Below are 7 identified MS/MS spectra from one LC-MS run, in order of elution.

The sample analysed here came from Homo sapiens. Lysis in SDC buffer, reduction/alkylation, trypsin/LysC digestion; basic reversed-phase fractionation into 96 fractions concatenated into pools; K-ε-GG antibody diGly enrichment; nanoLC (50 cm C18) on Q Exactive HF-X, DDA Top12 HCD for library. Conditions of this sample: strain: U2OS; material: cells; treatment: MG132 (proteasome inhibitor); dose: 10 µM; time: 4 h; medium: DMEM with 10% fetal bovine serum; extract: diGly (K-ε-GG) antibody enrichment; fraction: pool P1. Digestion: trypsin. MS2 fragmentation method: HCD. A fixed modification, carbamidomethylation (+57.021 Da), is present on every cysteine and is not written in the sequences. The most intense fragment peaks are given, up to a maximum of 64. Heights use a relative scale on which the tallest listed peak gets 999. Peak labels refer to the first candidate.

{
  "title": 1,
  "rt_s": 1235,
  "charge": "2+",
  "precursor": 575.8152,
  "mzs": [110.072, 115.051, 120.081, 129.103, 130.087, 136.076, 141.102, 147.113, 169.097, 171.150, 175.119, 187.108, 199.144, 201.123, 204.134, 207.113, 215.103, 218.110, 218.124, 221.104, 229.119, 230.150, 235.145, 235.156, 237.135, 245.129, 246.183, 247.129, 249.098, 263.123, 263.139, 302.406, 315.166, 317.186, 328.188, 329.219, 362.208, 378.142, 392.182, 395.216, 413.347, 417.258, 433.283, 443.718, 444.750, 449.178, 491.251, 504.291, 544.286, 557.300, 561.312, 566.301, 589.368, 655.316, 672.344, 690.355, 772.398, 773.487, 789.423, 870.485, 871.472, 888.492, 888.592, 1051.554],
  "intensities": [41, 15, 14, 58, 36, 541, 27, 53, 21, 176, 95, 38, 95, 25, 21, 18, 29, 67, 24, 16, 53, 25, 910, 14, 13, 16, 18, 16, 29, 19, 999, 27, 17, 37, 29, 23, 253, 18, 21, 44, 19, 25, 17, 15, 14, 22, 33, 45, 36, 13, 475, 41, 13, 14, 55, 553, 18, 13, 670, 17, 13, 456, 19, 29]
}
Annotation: 175.119 (y1 +R), 417.258 (y2 +K[GG]), 504.291 (y3 +S), 561.312 (y4 +G), 690.355 (y5 +E), 789.423 (y6 +V), 395.216 (y6++), 888.492 (y7 +V), 444.750 (y7++), 1051.554 (y8 +Y), 263.139 (b2 +VY), 362.208 (b3 +V), 544.286 (y4-NH3), 672.344 (y5-H2O), 772.398 (y6-NH3), 870.485 (y7-H2O), 871.472 (y7-NH3), 245.129 (b2-H2O), 235.145 (a2), 171.150 (int. VV-CO), 199.144 (int. VV), 201.123 (int. VE-CO), 229.119 (int. VE), 328.188 (int. VVE), 491.251 (int. YVVE), 136.076 (imm. Y)
Rank 1: VYVVEGSK[GG]R (very strong)
Modified residues: a diglycine remnant of ubiquitin on K8
Formula: C50H83N15O16
Cleavages seen: 8 of 8
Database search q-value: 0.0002
From protein: CAAX prenyl protease 1 homolog (ZMPSTE24, O75844)
Protein's organism: Homo sapiens

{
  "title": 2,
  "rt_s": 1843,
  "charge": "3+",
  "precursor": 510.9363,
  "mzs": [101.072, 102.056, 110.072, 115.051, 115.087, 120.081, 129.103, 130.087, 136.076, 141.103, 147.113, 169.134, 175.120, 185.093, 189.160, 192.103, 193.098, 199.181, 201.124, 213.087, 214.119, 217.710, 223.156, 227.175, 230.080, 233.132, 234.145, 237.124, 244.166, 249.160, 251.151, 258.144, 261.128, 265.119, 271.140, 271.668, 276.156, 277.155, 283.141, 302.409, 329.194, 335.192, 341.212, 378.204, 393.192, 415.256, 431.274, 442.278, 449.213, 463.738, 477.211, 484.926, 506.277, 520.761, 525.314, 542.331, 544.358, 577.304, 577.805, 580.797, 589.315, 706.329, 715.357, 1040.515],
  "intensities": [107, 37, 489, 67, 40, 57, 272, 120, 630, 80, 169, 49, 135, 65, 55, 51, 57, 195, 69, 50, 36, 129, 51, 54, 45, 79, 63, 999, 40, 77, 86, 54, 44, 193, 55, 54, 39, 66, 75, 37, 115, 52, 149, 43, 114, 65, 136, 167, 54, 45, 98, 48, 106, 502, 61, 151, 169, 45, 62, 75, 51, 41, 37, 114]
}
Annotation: 147.113 (y1 +K), 234.145 (y2 +S), 335.192 (y3 +T), 1040.515 (y8), 520.761 (y8++), 577.304 (y9++ +L), 265.119 (b2 +TY), 378.204 (b3 +L), 129.103 (y1-H2O), 130.087 (y1-NH3), 237.124 (a2), 185.093 (int. PD-CO), 199.181 (int. LL-CO), 213.087 (int. PD), 227.175 (int. LL), 249.160 (int. YL-CO), 277.155 (int. YL), 706.329 (int. PDNHK[GG]), 110.072 (imm. H), 136.076 (imm. Y), 577.805 (y9++ isotope)
Rank 1: TYLLPDNHK[GG]TSK (very strong)
Modified residues: a diglycine remnant of ubiquitin on K9
Formula: C67H107N19O22
Cleavages seen: 6 of 11
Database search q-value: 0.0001
From protein: Phosphatidylinositol 4-phosphate 3-kinase C2 domain-containing subunit alpha (PIK3C2A, O00443)
Protein's organism: Homo sapiens

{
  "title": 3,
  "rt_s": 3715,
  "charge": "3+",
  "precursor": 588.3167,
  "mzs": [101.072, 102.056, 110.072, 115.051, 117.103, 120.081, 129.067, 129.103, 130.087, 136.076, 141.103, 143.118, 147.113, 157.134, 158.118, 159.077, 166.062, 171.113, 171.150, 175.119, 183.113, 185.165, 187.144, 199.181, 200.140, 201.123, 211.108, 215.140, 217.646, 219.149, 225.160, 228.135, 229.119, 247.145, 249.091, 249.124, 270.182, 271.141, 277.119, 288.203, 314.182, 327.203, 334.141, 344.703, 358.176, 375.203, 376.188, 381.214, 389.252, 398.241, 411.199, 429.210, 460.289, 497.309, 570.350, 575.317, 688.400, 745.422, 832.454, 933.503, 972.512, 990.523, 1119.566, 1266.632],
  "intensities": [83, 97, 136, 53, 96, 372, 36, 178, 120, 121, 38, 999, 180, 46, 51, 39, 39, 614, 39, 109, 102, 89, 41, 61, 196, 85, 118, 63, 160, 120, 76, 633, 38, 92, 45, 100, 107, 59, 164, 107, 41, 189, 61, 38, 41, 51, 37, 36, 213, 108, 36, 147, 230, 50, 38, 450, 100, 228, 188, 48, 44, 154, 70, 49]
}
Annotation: 147.113 (y1 +K), 389.252 (y2 +K[GG]), 460.289 (y3 +A), 575.317 (y4 +D), 688.400 (y5 +I), 344.703 (y5++), 745.422 (y6 +G), 832.454 (y7 +S), 933.503 (y8 +T), 990.523 (y9 +G), 1119.566 (y10 +E), 1266.632 (y11 +F), 171.113 (b2 +AV), 270.182 (b3 +V), 398.241 (b4 +Q), 497.309 (b5 +V), 129.103 (y1-H2O), 130.087 (y1-NH3), 972.512 (y9-H2O), 381.214 (b4-NH3), 143.118 (a2), 159.077 (int. GT), 200.140 (int. VQ-CO), 201.123 (int. ID-CO), 219.149 (int. VF-CO), 228.135 (int. VQ), 229.119 (int. ID), 247.145 (int. VF), 249.124 (int. FE-CO), 277.119 (int. FE), 314.182 (int. AK[GG]), 327.203 (int. VVQ), 334.141 (int. FEG), 358.176 (int. VFE-H2O), 375.203 (int. QVF), 376.188 (int. VFE), 429.210 (int. DAK[GG]), 101.072 (imm. Q), 102.056 (imm. E), 120.081 (imm. F)
Rank 1: AVVQVFEGTSGIDAK[GG]K (very strong)
Modified residues: a diglycine remnant of ubiquitin on K15
Formula: C77H127N21O26
Cleavages seen: 14 of 15
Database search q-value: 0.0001
From protein: V-type proton ATPase subunit B, brain isoform (ATP6V1B2, P21281)
Protein's organism: Homo sapiens

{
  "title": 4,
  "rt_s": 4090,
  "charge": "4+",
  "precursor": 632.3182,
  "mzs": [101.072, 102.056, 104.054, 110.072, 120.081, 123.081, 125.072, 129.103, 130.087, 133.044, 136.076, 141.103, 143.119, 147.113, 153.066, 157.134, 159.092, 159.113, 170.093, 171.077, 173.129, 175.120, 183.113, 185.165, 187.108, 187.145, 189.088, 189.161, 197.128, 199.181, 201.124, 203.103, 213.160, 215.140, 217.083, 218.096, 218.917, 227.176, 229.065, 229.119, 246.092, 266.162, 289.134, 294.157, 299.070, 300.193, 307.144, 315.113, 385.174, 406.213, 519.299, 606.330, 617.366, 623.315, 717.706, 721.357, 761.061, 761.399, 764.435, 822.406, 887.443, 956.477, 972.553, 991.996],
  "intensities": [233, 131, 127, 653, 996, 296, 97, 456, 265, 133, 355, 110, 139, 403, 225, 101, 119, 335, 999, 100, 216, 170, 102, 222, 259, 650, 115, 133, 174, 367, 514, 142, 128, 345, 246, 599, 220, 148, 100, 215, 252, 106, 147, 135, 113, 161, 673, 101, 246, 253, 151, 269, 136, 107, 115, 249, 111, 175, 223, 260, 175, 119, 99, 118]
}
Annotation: 147.113 (y1 +K), 307.144 (y2 +C), 406.213 (y3 +V), 519.299 (y4 +L), 606.330 (y5 +S), 721.357 (y6 +D), 822.406 (y7 +T), 887.443 (y15++), 761.061 (y20+++), 246.092 (b2 +NM), 129.103 (y1-H2O), 130.087 (y1-NH3), 289.134 (y2-H2O), 229.065 (b2-NH3), 315.113 (b3-H2O), 218.096 (a2), 300.193 (int. SVI), 104.054 (imm. M), 110.072 (imm. H), 133.044 (imm. C(cam)), 761.399 (y20+++ isotope)
Rank 1: NMSVIAHVDHGK[GG]STLTDSLVCK (strong)
Modified residues: a diglycine remnant of ubiquitin on K12
Formula: C105H176N32O36S2
Cleavages seen: 9 of 21
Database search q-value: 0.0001
From protein: Elongation factor 2 (EEF2, P13639)
Protein's organism: Homo sapiens

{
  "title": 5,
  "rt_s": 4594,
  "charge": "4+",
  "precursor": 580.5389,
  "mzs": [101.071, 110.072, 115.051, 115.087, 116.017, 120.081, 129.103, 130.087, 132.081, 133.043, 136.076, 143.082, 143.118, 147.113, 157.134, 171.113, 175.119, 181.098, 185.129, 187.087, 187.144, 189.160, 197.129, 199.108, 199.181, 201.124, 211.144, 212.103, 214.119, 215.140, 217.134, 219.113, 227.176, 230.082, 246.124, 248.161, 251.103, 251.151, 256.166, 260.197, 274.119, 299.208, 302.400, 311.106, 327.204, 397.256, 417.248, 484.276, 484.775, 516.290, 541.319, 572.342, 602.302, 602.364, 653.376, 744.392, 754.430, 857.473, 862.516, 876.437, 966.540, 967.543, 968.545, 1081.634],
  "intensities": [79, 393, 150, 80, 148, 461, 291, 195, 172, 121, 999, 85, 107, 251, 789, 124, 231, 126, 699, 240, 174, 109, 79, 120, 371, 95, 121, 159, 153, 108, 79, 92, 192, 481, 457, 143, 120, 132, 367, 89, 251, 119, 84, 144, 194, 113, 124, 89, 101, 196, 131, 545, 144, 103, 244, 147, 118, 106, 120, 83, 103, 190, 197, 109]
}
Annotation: 147.113 (y1 +K), 248.161 (y2 +T), 572.342 (y5 +PNL), 744.392 (y7 +GD), 857.473 (y8 +L), 311.106 (b2 +YM[Oxidation]), 129.103 (y1-H2O), 130.087 (y1-NH3), 110.072 (imm. H), 133.043 (imm. C(cam)), 136.076 (imm. Y)
Rank 1: YM[Oxidation]TDGCLLK[GG]HILGDPNLTK (strong)
Modified residues: oxidation on M2 and a diglycine remnant of ubiquitin on K9
Formula: C100H163N27O32S2
Cleavages seen: 6 of 18
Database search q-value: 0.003
From protein: Probable ATP-dependent RNA helicase DHX40 (DHX40, Q8IX18)
Protein's organism: Homo sapiens

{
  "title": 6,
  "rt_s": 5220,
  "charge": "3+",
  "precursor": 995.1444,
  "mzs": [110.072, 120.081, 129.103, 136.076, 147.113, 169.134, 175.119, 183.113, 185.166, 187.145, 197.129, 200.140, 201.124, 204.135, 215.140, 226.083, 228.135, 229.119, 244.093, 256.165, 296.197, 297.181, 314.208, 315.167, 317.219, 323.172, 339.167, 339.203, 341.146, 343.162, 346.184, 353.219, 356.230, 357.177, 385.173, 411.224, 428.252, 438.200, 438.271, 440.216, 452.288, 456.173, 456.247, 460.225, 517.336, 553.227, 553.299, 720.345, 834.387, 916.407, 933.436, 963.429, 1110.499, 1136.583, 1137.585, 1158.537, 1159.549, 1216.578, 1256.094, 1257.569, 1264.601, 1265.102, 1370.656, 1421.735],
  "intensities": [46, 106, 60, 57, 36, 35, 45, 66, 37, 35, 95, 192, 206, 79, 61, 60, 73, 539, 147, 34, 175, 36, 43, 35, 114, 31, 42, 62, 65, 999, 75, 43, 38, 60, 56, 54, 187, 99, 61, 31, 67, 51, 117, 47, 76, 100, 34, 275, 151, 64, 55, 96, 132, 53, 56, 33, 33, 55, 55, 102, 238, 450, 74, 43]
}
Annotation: 175.119 (y1 +R), 346.184 (y4 +GGG), 460.225 (y5 +N), 720.345 (y7 +PY), 834.387 (y8 +N), 963.429 (y9 +E), 1110.499 (y10 +F), 1257.569 (y11 +F), 1370.656 (y12 +L), 1264.601 (y22++), 229.119 (b2 +VE), 343.162 (b3 +N), 456.247 (b4 +L), 553.299 (b5 +P), 1158.537 (y20-H2O++), 1256.094 (y22-NH3++), 201.124 (a2), 315.167 (a3), 428.252 (a4), 200.140 (int. NL-CO), 226.083 (int. EN-H2O), 228.135 (int. NL), 244.093 (int. EN), 323.172 (int. PPGA), 339.167 (int. ENL-H2O), 341.146 (int. ENP), 356.230 (int. LK[GG]), 357.177 (int. ENL), 438.200 (int. PPGAD), 456.173 (int. PGADD), 553.227 (int. PPGADD), 120.081 (imm. F), 136.076 (imm. Y), 1265.102 (y22++ isotope)
Rank 1: VENLPPGADDYSLK[GG]LFFENPYNGGGR (very strong)
Modified residues: a diglycine remnant of ubiquitin on K14
Formula: C134H195N35O43
Cleavages seen: 13 of 25
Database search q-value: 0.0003
From protein: Protein mono-ADP-ribosyltransferase PARP14 (PARP14, Q460N5)
Protein's organism: Homo sapiens
Probable co-eluting peptide: ITVVGVGQVGM[Oxidation]ACAISILGK, 2+, precursor 995.05. Ions: 147.113 (y1), 204.135 (y2), 215.140 (b2), 314.208 (b3), 317.219 (y3), 517.336 (y5), 1136.583 (y11)

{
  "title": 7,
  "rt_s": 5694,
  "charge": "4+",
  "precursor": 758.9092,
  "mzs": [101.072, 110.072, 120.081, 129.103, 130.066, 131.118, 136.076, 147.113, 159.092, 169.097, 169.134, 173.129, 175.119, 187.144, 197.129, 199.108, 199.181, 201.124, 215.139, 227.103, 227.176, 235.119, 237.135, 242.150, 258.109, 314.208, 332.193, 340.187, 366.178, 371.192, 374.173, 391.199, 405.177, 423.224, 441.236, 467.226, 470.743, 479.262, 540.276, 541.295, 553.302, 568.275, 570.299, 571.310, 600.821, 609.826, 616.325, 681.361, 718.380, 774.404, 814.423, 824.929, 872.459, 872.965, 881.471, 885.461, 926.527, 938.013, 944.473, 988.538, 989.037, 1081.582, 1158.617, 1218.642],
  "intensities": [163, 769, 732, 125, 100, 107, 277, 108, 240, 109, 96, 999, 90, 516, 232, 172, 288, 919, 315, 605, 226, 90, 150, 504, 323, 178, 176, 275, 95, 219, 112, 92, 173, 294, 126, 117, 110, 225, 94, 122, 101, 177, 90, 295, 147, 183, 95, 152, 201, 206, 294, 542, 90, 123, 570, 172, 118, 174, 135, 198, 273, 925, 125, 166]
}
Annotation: 147.113 (y1 +K), 332.193 (y3 +GQ), 479.262 (y4 +F), 616.325 (y5 +H), 814.423 (y7 +PT), 885.461 (y8 +A), 1081.582 (y10 +PV), 541.295 (y10++), 1218.642 (y11 +H), 609.826 (y11++), 774.404 (y14++ +TEV), 824.929 (y15++ +T), 881.471 (y16++ +L), 938.013 (y17++ +I), 988.538 (y18++ +T), 201.124 (b2 +SI), 314.208 (b3 +I), 571.310 (b5 +QE), 718.380 (b6 +F), 944.473 (b8 +PE), 1158.617 (b10 +IT), 129.103 (y1-H2O), 600.821 (y11-H2O++), 872.459 (y16-H2O++), 872.965 (y16-NH3++), 553.302 (b5-H2O), 173.129 (a2), 169.097 (int. AP), 169.134 (int. PV-CO), 187.144 (int. IT-CO), 197.129 (int. PV), 199.108 (int. PT), 199.181 (int. II-CO), 215.139 (int. IT), 227.103 (int. PE), 227.176 (int. II), 235.119 (int. HP), 237.135 (int. VH), 242.150 (int. IQ), 258.109 (int. QE), 340.187 (int. PEI), 366.178 (int. EVH), 371.192 (int. IQE), 374.173 (int. EFP), 405.177 (int. QEF), 441.236 (int. PEIT), 467.226 (int. TEVH), 101.072 (imm. Q), 110.072 (imm. H), 120.081 (imm. F), 989.037 (y18++ isotope)
Rank 1: SIIQEFPEITILTTEVHPVAPTHFGQK (very strong)
Modified residues: none
Formula: C140H218N34O41
Cleavages seen: 18 of 26
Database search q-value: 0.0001
From protein: Uracil phosphoribosyltransferase homolog (UPRT, Q96BW1)
Protein's organism: Homo sapiens